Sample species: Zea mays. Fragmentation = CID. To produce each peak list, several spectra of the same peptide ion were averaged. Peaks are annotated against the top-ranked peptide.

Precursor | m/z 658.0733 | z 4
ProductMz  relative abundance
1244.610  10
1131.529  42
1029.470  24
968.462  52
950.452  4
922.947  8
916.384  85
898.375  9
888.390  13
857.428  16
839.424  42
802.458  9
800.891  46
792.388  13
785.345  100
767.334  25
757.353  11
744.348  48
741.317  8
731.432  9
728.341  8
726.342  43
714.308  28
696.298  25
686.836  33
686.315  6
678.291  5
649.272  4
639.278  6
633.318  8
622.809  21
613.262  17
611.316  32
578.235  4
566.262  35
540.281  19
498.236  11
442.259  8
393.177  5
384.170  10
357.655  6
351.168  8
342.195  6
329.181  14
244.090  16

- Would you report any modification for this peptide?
  No, none to report.

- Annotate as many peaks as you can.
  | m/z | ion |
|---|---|
| 244.090 | internal DGA |
| 342.195 | internal ILD |
| 351.168 | b4 |
| 357.655 | b7++ |
| 384.170 | b8-H2O++ |
| 393.177 | b8++ |
| 498.236 | b5 |
| 540.281 | y4 |
| 566.262 | y9++ |
| 611.316 | y5 |
| 613.262 | b6 |
| 622.809 | y10++ |
| 686.315 | a7 |
| 686.836 | y12++ |
| 696.298 | b7-H2O |
| 714.308 | b7 |
| 726.342 | y6 |
| 744.348 | y13++ |
| 757.353 | a8 |
| 767.334 | b8-H2O |
| 785.345 | b8 |
| 800.891 | y14++ |
| 839.424 | y7 |
| 857.428 | y15++ |
| 888.390 | a9 |
| 898.375 | b9-H2O |
| 916.384 | b9 |
| 922.947 | y16++ |
| 950.452 | y8-H2O |
| 968.462 | y8 |
| 1029.470 | b10 |
| 1131.529 | y9 |
| 1244.610 | y10 |

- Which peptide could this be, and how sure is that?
  GHGVFDTAMILDGALYELDAHLDR (confident, 99%)